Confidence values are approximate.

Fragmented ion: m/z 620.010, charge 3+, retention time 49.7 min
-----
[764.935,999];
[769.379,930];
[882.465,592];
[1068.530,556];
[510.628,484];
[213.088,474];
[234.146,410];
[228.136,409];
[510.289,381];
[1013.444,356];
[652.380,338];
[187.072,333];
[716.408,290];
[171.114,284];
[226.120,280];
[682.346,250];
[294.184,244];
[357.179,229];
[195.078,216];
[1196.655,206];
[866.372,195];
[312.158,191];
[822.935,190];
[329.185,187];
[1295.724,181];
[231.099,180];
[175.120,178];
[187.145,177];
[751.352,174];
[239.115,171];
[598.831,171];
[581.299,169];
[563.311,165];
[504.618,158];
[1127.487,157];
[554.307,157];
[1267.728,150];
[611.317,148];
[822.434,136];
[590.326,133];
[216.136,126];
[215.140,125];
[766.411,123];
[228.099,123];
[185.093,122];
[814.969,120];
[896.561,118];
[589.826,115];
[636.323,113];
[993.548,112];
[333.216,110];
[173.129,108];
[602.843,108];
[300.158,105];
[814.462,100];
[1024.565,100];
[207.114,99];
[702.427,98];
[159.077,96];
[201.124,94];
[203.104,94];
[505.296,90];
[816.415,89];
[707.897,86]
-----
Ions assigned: 234.15 (y2 +SK) | 333.22 (y3 +V) | 505.30 (y5 +TA) | 602.84 (y11 2+) | 652.38 (y12 2+ +V) | 716.41 (y13 2+ +Q) | 764.94 (y14 2+ +P) | 510.29 (y14 3+) | 814.46 (y15 2+ +V) | 231.10 (b2 +ET) | 216.14 (y2-H2O) | 707.90 (y13-NH3 2+) | 213.09 (b2-H2O) | 312.16 (b3-H2O) | 203.10 (a2) | 329.19 (int(QVT)) | 510.63 (y14 3+ M+1) | 814.97 (y15 2+ M+1)
Putative IDs: {"ETVPQVTRPTLMTAVSK": "high, 99%"}
Modified residues: none; Calculated mass: 1857.0030 Da; Neutral mass: 1857.008 Da; Order not shown by the fragments: E1-T2, T7-M12, T13-A14, S16-K17

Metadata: Derived from Zalophus californianus. The proteins underwent trypsin digestion. For these measurements the instrument was Orbitrap Fusion Lumos.